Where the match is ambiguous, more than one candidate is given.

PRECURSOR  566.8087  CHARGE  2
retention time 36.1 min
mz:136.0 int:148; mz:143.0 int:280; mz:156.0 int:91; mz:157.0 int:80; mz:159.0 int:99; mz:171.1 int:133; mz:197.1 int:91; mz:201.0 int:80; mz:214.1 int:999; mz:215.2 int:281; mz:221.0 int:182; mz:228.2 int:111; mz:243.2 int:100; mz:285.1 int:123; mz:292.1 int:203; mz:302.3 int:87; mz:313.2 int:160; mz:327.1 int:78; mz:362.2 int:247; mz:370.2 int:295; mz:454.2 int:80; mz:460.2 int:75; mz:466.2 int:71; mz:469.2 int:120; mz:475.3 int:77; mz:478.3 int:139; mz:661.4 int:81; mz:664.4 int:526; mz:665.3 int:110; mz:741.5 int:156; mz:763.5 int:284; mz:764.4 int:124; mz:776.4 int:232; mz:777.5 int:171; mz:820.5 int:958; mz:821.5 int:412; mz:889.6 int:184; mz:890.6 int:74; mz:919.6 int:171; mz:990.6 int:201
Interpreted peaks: 478.3: y4, 664.4: y6, 763.5: y7, 820.5: y8, 919.6: y9, 990.6: y10, 143.0: b1, 214.1: b2, 313.2: b3, 370.2: b4, 469.2: b5, 362.2: y3-NH3, 285.1: a3, 665.3: y6 13C, 764.4: y7 13C, 821.5: y8 13C
Proposed sequence: (carb)-VAVGVGEVGFR
Confidence in the match: very likely
PTMs: carbamylation on the N-terminus
Chemical formula: C50H81N15O15
Calculated monoisotopic mass: 1131.6037 Da
Precursor mass error: -0.7 ppm
Share of listed intensity explained: 63%
Cleavages seen: 6 of 10

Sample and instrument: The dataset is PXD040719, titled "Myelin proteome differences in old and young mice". Sample species: Mus musculus. Sample details: strain: C57BL/6J; material: sciatic nerve myelin fraction (pooled nerves); extract: myelin isolated by sucrose gradient ultracentrifugation. The proteins were cleaved with trypsin. Fragmentation: HCD; instrument: Orbitrap Fusion Lumos. Fragment masses are of low resolution, good to about 0.5 m/z.